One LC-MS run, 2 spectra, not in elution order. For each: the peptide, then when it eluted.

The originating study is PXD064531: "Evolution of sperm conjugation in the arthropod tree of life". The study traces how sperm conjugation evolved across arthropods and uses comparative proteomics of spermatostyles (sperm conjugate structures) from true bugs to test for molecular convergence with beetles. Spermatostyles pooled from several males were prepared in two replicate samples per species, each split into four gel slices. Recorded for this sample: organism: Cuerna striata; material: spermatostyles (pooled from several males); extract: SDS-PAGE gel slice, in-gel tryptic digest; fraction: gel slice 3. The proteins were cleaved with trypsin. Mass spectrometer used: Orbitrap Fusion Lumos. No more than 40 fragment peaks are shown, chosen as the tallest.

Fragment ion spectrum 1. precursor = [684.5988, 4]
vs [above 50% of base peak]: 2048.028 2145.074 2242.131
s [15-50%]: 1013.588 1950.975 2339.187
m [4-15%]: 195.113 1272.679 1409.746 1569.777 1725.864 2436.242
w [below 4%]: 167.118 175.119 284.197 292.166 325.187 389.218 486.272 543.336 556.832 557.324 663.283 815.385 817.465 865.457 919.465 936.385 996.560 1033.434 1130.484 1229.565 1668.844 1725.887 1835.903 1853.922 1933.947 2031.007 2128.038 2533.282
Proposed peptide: MAPPPPPPPQGVC[Carbamidomethyl]HC[Carbamidomethyl]VPVFLERPR (confidence 0.99)
Peak identities: 175.119 -> y1+ | 817.465 -> y6+ | 1013.588 -> y8+ | 556.832 -> y9++ | 1272.679 -> y10+ | 1409.746 -> y11+ | 1569.777 -> y12+ | 1668.844 -> y13+ | 1725.864 -> y14+ | 1853.922 -> y15+ | 1950.975 -> y16+ | 2048.028 -> y17+ | 2145.074 -> y18+ | 2242.131 -> y19+ | 2339.187 -> y20+ | 2436.242 -> y21+ | 2533.282 -> y22+ | 996.560 -> y8-NH3+ | 1835.903 -> y15-H2O+ | 1933.947 -> y16-NH3+ | 2031.007 -> y17-NH3+ | 2128.038 -> y18-NH3+ | 167.118 -> int PP-CO | 195.113 -> int PP | 292.166 -> int PPP | 389.218 -> int PPPP | 486.272 -> int PPPPP
RT: 73.1 min

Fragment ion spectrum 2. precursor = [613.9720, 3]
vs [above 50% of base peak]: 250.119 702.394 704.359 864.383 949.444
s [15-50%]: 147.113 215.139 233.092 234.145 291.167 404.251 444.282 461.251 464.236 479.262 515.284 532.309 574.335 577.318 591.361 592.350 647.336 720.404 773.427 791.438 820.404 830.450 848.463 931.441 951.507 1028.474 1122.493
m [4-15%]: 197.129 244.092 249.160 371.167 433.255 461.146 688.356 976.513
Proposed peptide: EIVHIQAGQC[Carbamidomethyl]GN[Deamidated]QIGSK (confidence 0.98)
Peak identities: 147.113 -> y1+ | 234.145 -> y2+ | 291.167 -> y3+ | 404.251 -> y4+ | 532.309 -> y5+ | 647.336 -> y6+ | 704.359 -> y7+ | 864.383 -> y8+ | 479.262 -> b4+ | 592.350 -> b5+ | 720.404 -> b6+ | 791.438 -> b7+ | 848.463 -> b8+ | 976.513 -> b9+ | 515.284 -> y5-NH3+ | 461.251 -> b4-H2O+ | 574.335 -> b5-H2O+ | 702.394 -> b6-H2O+ | 773.427 -> b7-H2O+ | 830.450 -> b8-H2O+ | 215.139 -> a2+ | 244.092 -> int N[Deamidated]Q | 461.146 -> int QC[Carbamidomethyl]GN[Deamidated]
RT: 52.2 min